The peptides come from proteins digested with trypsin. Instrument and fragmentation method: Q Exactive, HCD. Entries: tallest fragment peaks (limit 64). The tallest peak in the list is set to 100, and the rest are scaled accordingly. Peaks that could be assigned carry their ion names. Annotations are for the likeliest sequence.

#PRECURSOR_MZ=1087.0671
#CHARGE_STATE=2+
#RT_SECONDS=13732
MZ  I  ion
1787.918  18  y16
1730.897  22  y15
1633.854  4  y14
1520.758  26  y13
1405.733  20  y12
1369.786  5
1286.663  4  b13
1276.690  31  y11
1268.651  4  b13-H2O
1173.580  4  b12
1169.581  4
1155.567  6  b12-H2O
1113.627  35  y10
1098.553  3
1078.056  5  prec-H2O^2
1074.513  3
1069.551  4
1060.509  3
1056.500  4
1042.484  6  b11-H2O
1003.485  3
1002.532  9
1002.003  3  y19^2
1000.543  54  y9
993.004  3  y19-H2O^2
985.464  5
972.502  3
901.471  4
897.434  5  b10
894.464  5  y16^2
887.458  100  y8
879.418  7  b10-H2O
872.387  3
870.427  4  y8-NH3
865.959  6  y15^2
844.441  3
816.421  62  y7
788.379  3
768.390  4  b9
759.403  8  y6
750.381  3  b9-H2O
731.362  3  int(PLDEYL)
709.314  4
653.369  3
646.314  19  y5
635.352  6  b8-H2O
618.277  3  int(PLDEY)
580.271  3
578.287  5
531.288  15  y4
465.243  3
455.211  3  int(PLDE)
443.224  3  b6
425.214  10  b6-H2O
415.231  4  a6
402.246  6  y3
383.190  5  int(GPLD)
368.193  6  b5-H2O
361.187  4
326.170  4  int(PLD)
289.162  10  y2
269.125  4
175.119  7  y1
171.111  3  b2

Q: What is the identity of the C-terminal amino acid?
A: Arginine, R.

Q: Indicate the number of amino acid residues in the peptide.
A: A total of 21 residues.

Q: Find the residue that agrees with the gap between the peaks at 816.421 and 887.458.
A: The step is 71.037; alanine (A) has residue mass 71.037 and matches it.

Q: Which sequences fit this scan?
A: VAGGTGPLDEYLIAGLDEINR
Estimated confidence: 99%

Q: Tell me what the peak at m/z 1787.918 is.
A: m/z 1787.918: y16, the last 16 residues (GPLDEYLIAGLDEINR), charge 1+.

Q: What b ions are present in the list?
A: b2, b6, b9, b10, b12 and b13.

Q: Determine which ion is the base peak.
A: The ion observed at m/z 887.458 is y8. It represents the last 8 residues (AGLDEINR), charge 1+.

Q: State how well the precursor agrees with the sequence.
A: Calculation gives m/z 1087.0604, hence an error of +6.2 ppm.